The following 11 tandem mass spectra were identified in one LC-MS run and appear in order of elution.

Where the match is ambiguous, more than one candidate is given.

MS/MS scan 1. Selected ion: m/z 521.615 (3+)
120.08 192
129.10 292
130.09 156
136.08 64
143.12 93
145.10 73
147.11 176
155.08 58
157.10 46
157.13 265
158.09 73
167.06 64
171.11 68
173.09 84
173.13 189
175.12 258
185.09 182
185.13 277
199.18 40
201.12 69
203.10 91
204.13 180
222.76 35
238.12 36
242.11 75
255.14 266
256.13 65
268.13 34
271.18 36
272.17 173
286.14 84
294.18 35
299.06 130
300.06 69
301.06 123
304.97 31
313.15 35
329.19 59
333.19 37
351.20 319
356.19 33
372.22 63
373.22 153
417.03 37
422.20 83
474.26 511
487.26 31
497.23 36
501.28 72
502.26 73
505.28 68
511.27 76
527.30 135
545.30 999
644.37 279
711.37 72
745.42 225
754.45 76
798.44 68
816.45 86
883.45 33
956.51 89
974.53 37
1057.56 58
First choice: IATTTTGTATVATTPR (confidence 99%)
Molecular formula: C65H115N19O25
Neutral mass: 1561.823 Da
Ion assignments:
120.08 192 ?
129.10 292 ?
130.09 156 ?
136.08 64 ?
143.12 93 int. VA-CO
145.10 73 int. AT-CO
147.11 176 ?
155.08 58 int. AT-H2O
157.10 46 ?
157.13 265 a2
158.09 73 y1-NH3
167.06 64 ?
171.11 68 int. VA
173.09 84 int. AT
173.13 189 int. TV-CO
175.12 258 y1
185.09 182 int. TT-H2O
185.13 277 b2
199.18 40 ?
201.12 69 int. TV
203.10 91 int. TT
204.13 180 ?
222.76 35 ?
238.12 36 ?
242.11 75 ?
255.14 266 y2-NH3
256.13 65 ?
268.13 34 ?
271.18 36 ?
272.17 173 y2
286.14 84 ?
294.18 35 ?
299.06 130 ?
300.06 69 ?
301.06 123 ?
304.97 31 ?
313.15 35 ?
329.19 59 ?
333.19 37 ?
351.20 319 ?
356.19 33 y3-NH3
372.22 63 ?
373.22 153 y3
417.03 37 ?
422.20 83 ?
474.26 511 y4
487.26 31 ?
497.23 36 ?
501.28 72 ?
502.26 73 ?
505.28 68 ?
511.27 76 ?
527.30 135 ?
545.30 999 y5
644.37 279 y6
711.37 72 ?
745.42 225 y7
754.45 76 ?
798.44 68 y8-H2O
816.45 86 y8
883.45 33 ?
956.51 89 y10-H2O
974.53 37 y10
1057.56 58 y11-H2O

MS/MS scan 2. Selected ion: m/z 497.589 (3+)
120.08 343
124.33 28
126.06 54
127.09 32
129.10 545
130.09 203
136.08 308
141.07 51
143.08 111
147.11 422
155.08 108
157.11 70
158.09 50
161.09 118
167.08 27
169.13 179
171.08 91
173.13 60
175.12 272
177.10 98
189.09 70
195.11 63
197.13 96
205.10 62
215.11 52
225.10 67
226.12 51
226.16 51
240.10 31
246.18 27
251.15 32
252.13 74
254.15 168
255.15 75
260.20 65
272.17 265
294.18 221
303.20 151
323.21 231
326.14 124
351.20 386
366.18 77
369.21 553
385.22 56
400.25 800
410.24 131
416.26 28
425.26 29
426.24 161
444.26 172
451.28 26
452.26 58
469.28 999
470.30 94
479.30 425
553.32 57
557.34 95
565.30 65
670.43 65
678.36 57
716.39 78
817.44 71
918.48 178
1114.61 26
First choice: STSTPVTTYHLQR (confidence 90%)
Molecular formula: C64H103N19O22
Neutral mass: 1489.745 Da
Ion assignments:
120.08 343 ?
124.33 28 ?
126.06 54 ?
127.09 32 ?
129.10 545 ?
130.09 203 ?
136.08 308 Y immonium
141.07 51 ?
143.08 111 ?
147.11 422 ?
155.08 108 ?
157.11 70 y1-H2O
158.09 50 y1-NH3
161.09 118 a2
167.08 27 ?
169.13 179 ?
171.08 91 b2-H2O
173.13 60 ?
175.12 272 y1
177.10 98 ?
189.09 70 b2
195.11 63 ?
197.13 96 ?
205.10 62 ?
215.11 52 ?
225.10 67 ?
226.12 51 ?
226.16 51 ?
240.10 31 ?
246.18 27 ?
251.15 32 ?
252.13 74 ?
254.15 168 ?
255.15 75 ?
260.20 65 ?
272.17 265 ?
294.18 221 ?
303.20 151 ?
323.21 231 ?
326.14 124 ?
351.20 386 ?
366.18 77 ?
369.21 553 ?
385.22 56 ?
400.25 800 ?
410.24 131 ?
416.26 28 y3
425.26 29 ?
426.24 161 ?
444.26 172 ?
451.28 26 ?
452.26 58 ?
469.28 999 ?
470.30 94 ?
479.30 425 ?
553.32 57 y4
557.34 95 ?
565.30 65 ?
670.43 65 ?
678.36 57 ?
716.39 78 y5
817.44 71 y6
918.48 178 y7
1114.61 26 y9

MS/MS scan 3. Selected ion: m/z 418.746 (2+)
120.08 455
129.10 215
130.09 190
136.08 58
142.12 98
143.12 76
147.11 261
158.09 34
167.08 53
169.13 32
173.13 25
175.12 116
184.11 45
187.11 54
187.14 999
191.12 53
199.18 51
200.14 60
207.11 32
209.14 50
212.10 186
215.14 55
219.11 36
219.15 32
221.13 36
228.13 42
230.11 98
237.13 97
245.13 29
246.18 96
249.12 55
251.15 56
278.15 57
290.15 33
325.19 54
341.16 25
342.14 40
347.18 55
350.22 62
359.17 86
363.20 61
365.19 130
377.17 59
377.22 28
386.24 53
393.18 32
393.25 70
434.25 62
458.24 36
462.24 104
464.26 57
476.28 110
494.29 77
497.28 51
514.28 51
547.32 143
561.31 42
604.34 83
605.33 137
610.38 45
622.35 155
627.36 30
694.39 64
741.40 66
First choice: TIQTFVK (confidence 99%)
Molecular formula: C39H65N9O11
Neutral mass: 835.477 Da
Ion assignments:
120.08 455 F immonium
129.10 215 y1-H2O
130.09 190 y1-NH3
136.08 58 ?
142.12 98 ?
143.12 76 ?
147.11 261 y1
158.09 34 ?
167.08 53 ?
169.13 32 ?
173.13 25 ?
175.12 116 ?
184.11 45 ?
187.11 54 ?
187.14 999 a2
191.12 53 ?
199.18 51 ?
200.14 60 ?
207.11 32 ?
209.14 50 ?
212.10 186 int. QT-H2O
215.14 55 b2
219.11 36 ?
219.15 32 ?
221.13 36 int. TF-CO
228.13 42 ?
230.11 98 int. QT
237.13 97 ?
245.13 29 ?
246.18 96 y2
249.12 55 int. TF
251.15 56 ?
278.15 57 ?
290.15 33 ?
325.19 54 b3-H2O
341.16 25 ?
342.14 40 ?
347.18 55 ?
350.22 62 ?
359.17 86 ?
363.20 61 ?
365.19 130 ?
377.17 59 ?
377.22 28 ?
386.24 53 ?
393.18 32 ?
393.25 70 y3
434.25 62 ?
458.24 36 ?
462.24 104 ?
464.26 57 ?
476.28 110 y4-H2O
494.29 77 y4
497.28 51 ?
514.28 51 ?
547.32 143 ?
561.31 42 ?
604.34 83 y5-H2O
605.33 137 y5-NH3
610.38 45 ?
622.35 155 y5
627.36 30 ?
694.39 64 ?
741.40 66 ?

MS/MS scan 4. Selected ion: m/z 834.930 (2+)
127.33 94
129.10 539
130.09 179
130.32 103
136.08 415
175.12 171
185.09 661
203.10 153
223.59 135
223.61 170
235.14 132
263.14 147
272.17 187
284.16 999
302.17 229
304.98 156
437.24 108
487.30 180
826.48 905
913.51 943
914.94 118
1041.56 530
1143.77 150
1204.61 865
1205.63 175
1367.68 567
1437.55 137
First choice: TTVYYQSPLESKPR (confidence 99%)
Molecular formula: C75H117N19O24
Neutral mass: 1667.845 Da
Ion assignments:
127.33 94 ?
129.10 539 ?
130.09 179 ?
130.32 103 ?
136.08 415 Y immonium
175.12 171 y1
185.09 661 b2-H2O
203.10 153 b2
223.59 135 ?
223.61 170 ?
235.14 132 int. VY-CO
263.14 147 int. VY
272.17 187 y2
284.16 999 b3-H2O
302.17 229 b3
304.98 156 ?
437.24 108 ?
487.30 180 y4
826.48 905 y7
913.51 943 y8
914.94 118 ?
1041.56 530 y9
1143.77 150 ?
1204.61 865 ?
1205.63 175 ?
1367.68 567 y11
1437.55 137 ?

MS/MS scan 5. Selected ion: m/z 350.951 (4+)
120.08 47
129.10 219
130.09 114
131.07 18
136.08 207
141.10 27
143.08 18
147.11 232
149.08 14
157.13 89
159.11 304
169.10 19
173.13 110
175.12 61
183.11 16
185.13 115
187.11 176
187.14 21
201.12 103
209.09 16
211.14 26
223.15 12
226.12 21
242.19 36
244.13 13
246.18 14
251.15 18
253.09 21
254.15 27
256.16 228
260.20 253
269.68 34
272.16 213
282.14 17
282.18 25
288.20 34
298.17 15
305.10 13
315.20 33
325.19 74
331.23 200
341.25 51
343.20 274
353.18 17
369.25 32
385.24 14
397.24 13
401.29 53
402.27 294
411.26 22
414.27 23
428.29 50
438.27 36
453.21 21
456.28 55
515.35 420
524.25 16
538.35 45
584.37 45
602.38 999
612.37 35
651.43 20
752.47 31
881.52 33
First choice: IYDKETLHLLR (confidence 90%)
Molecular formula: C64H105N17O18
Neutral mass: 1399.775 Da
Ion assignments:
120.08 47 ?
129.10 219 ?
130.09 114 ?
131.07 18 ?
136.08 207 Y immonium
141.10 27 ?
143.08 18 ?
147.11 232 ?
149.08 14 ?
157.13 89 ?
159.11 304 ?
169.10 19 ?
173.13 110 ?
175.12 61 y1
183.11 16 ?
185.13 115 ?
187.11 176 ?
187.14 21 ?
201.12 103 ?
209.09 16 ?
211.14 26 ?
223.15 12 ?
226.12 21 ?
242.19 36 ?
244.13 13 ?
246.18 14 ?
251.15 18 ?
253.09 21 ?
254.15 27 ?
256.16 228 ?
260.20 253 ?
269.68 34 y4²⁺
272.16 213 ?
282.14 17 ?
282.18 25 ?
288.20 34 y2
298.17 15 ?
305.10 13 ?
315.20 33 ?
325.19 74 ?
331.23 200 ?
341.25 51 ?
343.20 274 ?
353.18 17 ?
369.25 32 ?
385.24 14 ?
397.24 13 ?
401.29 53 y3
402.27 294 ?
411.26 22 ?
414.27 23 ?
428.29 50 ?
438.27 36 ?
453.21 21 ?
456.28 55 ?
515.35 420 ?
524.25 16 ?
538.35 45 y4
584.37 45 ?
602.38 999 ?
612.37 35 ?
651.43 20 y5
752.47 31 y6
881.52 33 y7

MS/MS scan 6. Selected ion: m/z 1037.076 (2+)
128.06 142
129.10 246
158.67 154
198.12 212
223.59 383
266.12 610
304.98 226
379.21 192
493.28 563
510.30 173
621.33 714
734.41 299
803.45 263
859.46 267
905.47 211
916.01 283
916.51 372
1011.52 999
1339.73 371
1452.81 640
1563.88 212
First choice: EIIHQLSIKPMAHSELVK (confidence 90%)
Molecular formula: C93H157N25O26S
Neutral mass: 2072.137 Da
Ion assignments:
128.06 142 ?
129.10 246 y1-H2O
158.67 154 ?
198.12 212 ?
223.59 383 ?
266.12 610 int. HQ
304.98 226 ?
379.21 192 ?
493.28 563 b4
510.30 173 ?
621.33 714 b5
734.41 299 b6
803.45 263 b7-H2O
859.46 267 y15²⁺
905.47 211 b16-H2O²⁺
916.01 283 y16²⁺
916.51 372 b8-H2O
1011.52 999 y9
1339.73 371 y12
1452.81 640 y13
1563.88 212 ?

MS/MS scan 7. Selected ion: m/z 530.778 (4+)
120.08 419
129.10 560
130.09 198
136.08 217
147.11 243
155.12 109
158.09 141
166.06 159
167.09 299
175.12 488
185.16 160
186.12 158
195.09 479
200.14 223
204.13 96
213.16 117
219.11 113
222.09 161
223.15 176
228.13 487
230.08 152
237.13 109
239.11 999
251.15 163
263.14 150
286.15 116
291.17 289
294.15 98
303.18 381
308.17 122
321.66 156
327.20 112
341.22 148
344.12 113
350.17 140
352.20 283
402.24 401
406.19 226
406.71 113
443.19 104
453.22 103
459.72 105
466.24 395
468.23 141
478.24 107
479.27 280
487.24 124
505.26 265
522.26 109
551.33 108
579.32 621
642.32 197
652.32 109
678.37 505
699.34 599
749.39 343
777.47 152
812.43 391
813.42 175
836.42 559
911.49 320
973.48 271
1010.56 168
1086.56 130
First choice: KNVHINDNVLHSAFEVGAR (confidence 99%)
Molecular formula: C92H146N30O28
Neutral mass: 2119.083 Da
Ion assignments:
120.08 419 F immonium
129.10 560 ?
130.09 198 ?
136.08 217 ?
147.11 243 ?
155.12 109 ?
158.09 141 y1-NH3
166.06 159 ?
167.09 299 ?
175.12 488 y1
185.16 160 ?
186.12 158 ?
195.09 479 ?
200.14 223 ?
204.13 96 ?
213.16 117 ?
219.11 113 ?
222.09 161 ?
223.15 176 ?
228.13 487 int. VGA
230.08 152 ?
237.13 109 ?
239.11 999 ?
251.15 163 ?
263.14 150 ?
286.15 116 y3-NH3
291.17 289 ?
294.15 98 ?
303.18 381 y3
308.17 122 ?
321.66 156 ?
327.20 112 int. NVL
341.22 148 ?
344.12 113 int. NDN
350.17 140 ?
352.20 283 ?
402.24 401 y4
406.19 226 ?
406.71 113 ?
443.19 104 int. NDNV
453.22 103 ?
459.72 105 b8-NH3²⁺
466.24 395 ?
468.23 141 b8²⁺
478.24 107 y9-H2O²⁺
479.27 280 b4
487.24 124 y9²⁺
505.26 265 ?
522.26 109 ?
551.33 108 ?
579.32 621 ?
642.32 197 ?
652.32 109 ?
678.37 505 ?
699.34 599 y13-NH3²⁺
749.39 343 y7
777.47 152 ?
812.43 391 ?
813.42 175 ?
836.42 559 y8
911.49 320 ?
973.48 271 y9
1010.56 168 ?
1086.56 130 y10

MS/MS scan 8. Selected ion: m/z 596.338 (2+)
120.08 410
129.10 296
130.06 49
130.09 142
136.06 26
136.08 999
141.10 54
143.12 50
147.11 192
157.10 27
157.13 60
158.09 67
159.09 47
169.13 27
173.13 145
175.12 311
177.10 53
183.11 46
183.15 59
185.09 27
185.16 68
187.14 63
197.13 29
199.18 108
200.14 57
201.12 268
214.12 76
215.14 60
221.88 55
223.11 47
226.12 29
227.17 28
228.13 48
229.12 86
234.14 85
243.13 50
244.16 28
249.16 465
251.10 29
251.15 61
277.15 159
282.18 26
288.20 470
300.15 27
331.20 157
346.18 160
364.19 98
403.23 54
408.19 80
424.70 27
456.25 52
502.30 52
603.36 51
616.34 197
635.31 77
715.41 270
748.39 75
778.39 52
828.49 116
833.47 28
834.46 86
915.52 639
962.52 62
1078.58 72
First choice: LYSLVNVDLR (confidence 99%)
Molecular formula: C54H90N14O16
Neutral mass: 1190.661 Da
Ion assignments:
120.08 410 ?
129.10 296 ?
130.06 49 ?
130.09 142 ?
136.06 26 ?
136.08 999 Y immonium
141.10 54 ?
143.12 50 ?
147.11 192 ?
157.10 27 ?
157.13 60 ?
158.09 67 y1-NH3
159.09 47 ?
169.13 27 ?
173.13 145 int. SL-CO
175.12 311 y1
177.10 53 ?
183.11 46 int. SL-H2O
183.15 59 ?
185.09 27 ?
185.16 68 ?
187.14 63 ?
197.13 29 ?
199.18 108 ?
200.14 57 ?
201.12 268 int. SL
214.12 76 int. VN
215.14 60 ?
221.88 55 ?
223.11 47 int. YS-CO
226.12 29 ?
227.17 28 ?
228.13 48 ?
229.12 86 int. DL
234.14 85 ?
243.13 50 ?
244.16 28 ?
249.16 465 a2
251.10 29 int. YS
251.15 61 ?
277.15 159 b2
282.18 26 ?
288.20 470 y2
300.15 27 ?
331.20 157 ?
346.18 160 b3-H2O
364.19 98 b3
403.23 54 y3
408.19 80 ?
424.70 27 ?
456.25 52 ?
502.30 52 y4
603.36 51 ?
616.34 197 y5
635.31 77 ?
715.41 270 y6
748.39 75 ?
778.39 52 ?
828.49 116 y7
833.47 28 ?
834.46 86 ?
915.52 639 y8
962.52 62 ?
1078.58 72 y9

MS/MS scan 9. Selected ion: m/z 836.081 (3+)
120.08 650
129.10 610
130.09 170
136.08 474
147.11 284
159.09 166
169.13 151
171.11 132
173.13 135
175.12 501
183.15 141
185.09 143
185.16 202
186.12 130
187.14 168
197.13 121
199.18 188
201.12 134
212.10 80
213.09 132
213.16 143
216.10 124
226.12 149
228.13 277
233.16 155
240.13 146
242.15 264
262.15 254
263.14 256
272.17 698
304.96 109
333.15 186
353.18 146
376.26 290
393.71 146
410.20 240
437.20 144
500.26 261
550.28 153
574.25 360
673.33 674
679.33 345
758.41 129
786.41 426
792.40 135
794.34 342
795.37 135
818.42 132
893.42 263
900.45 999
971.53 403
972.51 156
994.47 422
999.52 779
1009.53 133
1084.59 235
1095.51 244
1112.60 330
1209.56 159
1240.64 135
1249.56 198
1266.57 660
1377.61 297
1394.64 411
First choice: RSSNEVLNVIQGNTTVDELMMR (confidence 99%)
Molecular formula: C102H176N32O37S2
Neutral mass: 2505.221 Da
Ion assignments:
120.08 650 ?
129.10 610 ?
130.09 170 ?
136.08 474 ?
147.11 284 ?
159.09 166 ?
169.13 151 ?
171.11 132 ?
173.13 135 int. TV-CO
175.12 501 y1
183.15 141 ?
185.09 143 ?
185.16 202 int. VL-CO
186.12 130 ?
187.14 168 ?
197.13 121 ?
199.18 188 ?
201.12 134 int. TV
212.10 80 ?
213.09 132 ?
213.16 143 int. VL
216.10 124 int. NT
226.12 149 ?
228.13 277 int. LN
233.16 155 ?
240.13 146 ?
242.15 264 int. IQ
262.15 254 ?
263.14 256 ?
272.17 698 ?
304.96 109 ?
333.15 186 ?
353.18 146 ?
376.26 290 ?
393.71 146 b7²⁺
410.20 240 ?
437.20 144 y3
500.26 261 b9²⁺
550.28 153 y4
574.25 360 b5
673.33 674 b6
679.33 345 y5
758.41 129 a7
786.41 426 b7
792.40 135 ?
794.34 342 y6
795.37 135 ?
818.42 132 ?
893.42 263 y7
900.45 999 b8
971.53 403 a9
972.51 156 ?
994.47 422 y8
999.52 779 b9
1009.53 133 ?
1084.59 235 ?
1095.51 244 y9
1112.60 330 b10
1209.56 159 y10
1240.64 135 b11
1249.56 198 y11-NH3
1266.57 660 y11
1377.61 297 y12-NH3
1394.64 411 y12

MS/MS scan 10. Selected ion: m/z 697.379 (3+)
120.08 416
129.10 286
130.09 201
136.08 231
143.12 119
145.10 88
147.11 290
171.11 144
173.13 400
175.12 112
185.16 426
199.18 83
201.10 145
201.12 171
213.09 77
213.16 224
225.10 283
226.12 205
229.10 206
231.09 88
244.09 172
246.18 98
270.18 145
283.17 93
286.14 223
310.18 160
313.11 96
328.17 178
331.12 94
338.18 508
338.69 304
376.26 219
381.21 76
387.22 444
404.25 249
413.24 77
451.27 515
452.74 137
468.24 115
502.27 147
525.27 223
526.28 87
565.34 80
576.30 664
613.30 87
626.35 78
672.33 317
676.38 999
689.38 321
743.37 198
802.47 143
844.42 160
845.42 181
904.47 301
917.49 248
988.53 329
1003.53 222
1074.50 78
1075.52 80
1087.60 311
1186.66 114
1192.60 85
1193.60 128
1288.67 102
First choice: SHILPQPMVVADLLGDSAVK (confidence 99%)
Molecular formula: C93H156N24O28S
Neutral mass: 2089.115 Da
Ion assignments:
120.08 416 ?
129.10 286 y1-H2O
130.09 201 y1-NH3
136.08 231 ?
143.12 119 int. VA-CO
145.10 88 ?
147.11 290 y1
171.11 144 int. VA
173.13 400 ?
175.12 112 ?
185.16 426 ?
199.18 83 ?
201.10 145 int. PM-CO
201.12 171 ?
213.09 77 ?
213.16 224 ?
225.10 283 b2
226.12 205 int. PQ
229.10 206 int. PM
231.09 88 ?
244.09 172 ?
246.18 98 y2
270.18 145 ?
283.17 93 ?
286.14 223 int. VAD
310.18 160 ?
313.11 96 ?
328.17 178 int. PMV
331.12 94 int. GDSA
338.18 508 b3
338.69 304 b6²⁺
376.26 219 ?
381.21 76 ?
387.22 444 b7²⁺
404.25 249 y4
413.24 77 ?
451.27 515 b4
452.74 137 b8²⁺
468.24 115 ?
502.27 147 b9²⁺
525.27 223 ?
526.28 87 ?
565.34 80 ?
576.30 664 y6
613.30 87 int. PMVVAD
626.35 78 ?
672.33 317 ?
676.38 999 b6
689.38 321 y7
743.37 198 ?
802.47 143 y8
844.42 160 ?
845.42 181 ?
904.47 301 b8
917.49 248 y9
988.53 329 y10
1003.53 222 b9
1074.50 78 ?
1075.52 80 ?
1087.60 311 y11
1186.66 114 y12
1192.60 85 ?
1193.60 128 ?
1288.67 102 b12
Probably mixed in: IVGLDQVTGMTETAFGSAYK/3 at m/z 696.68, with b2 213.16, b3 270.18, y2 310.18, y3 381.21, y4 468.24, y5 525.27, b6 626.35, y6 672.33, y7 743.37, y8 844.42, y10 1074.50

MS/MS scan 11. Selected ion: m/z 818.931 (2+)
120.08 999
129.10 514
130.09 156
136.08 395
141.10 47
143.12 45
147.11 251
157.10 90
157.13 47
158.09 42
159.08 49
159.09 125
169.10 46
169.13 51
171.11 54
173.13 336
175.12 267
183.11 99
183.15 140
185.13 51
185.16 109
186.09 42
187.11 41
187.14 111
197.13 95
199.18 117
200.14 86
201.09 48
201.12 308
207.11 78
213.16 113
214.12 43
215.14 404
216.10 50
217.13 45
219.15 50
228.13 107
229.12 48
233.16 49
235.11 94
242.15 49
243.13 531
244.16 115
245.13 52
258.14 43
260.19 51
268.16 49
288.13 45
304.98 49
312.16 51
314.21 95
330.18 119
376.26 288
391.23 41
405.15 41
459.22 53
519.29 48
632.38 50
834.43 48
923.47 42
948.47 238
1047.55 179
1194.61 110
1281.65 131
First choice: LELSFVNSDLQMLK (confidence 99%)
Molecular formula: C73H121N17O23S
Neutral mass: 1635.847 Da
Ion assignments:
120.08 999 F immonium
129.10 514 y1-H2O
130.09 156 y1-NH3
136.08 395 ?
141.10 47 ?
143.12 45 ?
147.11 251 y1
157.10 90 ?
157.13 47 ?
158.09 42 ?
159.08 49 ?
159.09 125 ?
169.10 46 ?
169.13 51 ?
171.11 54 ?
173.13 336 ?
175.12 267 ?
183.11 99 ?
183.15 140 ?
185.13 51 ?
185.16 109 ?
186.09 42 ?
187.11 41 ?
187.14 111 ?
197.13 95 ?
199.18 117 ?
200.14 86 ?
201.09 48 ?
201.12 308 ?
207.11 78 ?
213.16 113 ?
214.12 43 ?
215.14 404 a2
216.10 50 ?
217.13 45 ?
219.15 50 ?
228.13 107 ?
229.12 48 ?
233.16 49 ?
235.11 94 ?
242.15 49 ?
243.13 531 b2
244.16 115 ?
245.13 52 ?
258.14 43 ?
260.19 51 y2
268.16 49 ?
288.13 45 ?
304.98 49 ?
312.16 51 ?
314.21 95 ?
330.18 119 ?
376.26 288 ?
391.23 41 y3
405.15 41 ?
459.22 53 ?
519.29 48 y4
632.38 50 y5
834.43 48 y7
923.47 42 ?
948.47 238 y8
1047.55 179 y9
1194.61 110 y10
1281.65 131 y11

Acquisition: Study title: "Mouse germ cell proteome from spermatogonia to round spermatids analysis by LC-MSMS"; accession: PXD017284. The sample was obtained from Mus musculus. Sample details: material: male germ cells; fraction: fraction 4. Enzyme used for proteolysis: trypsin. Acquired on Q Exactive HF with HCD.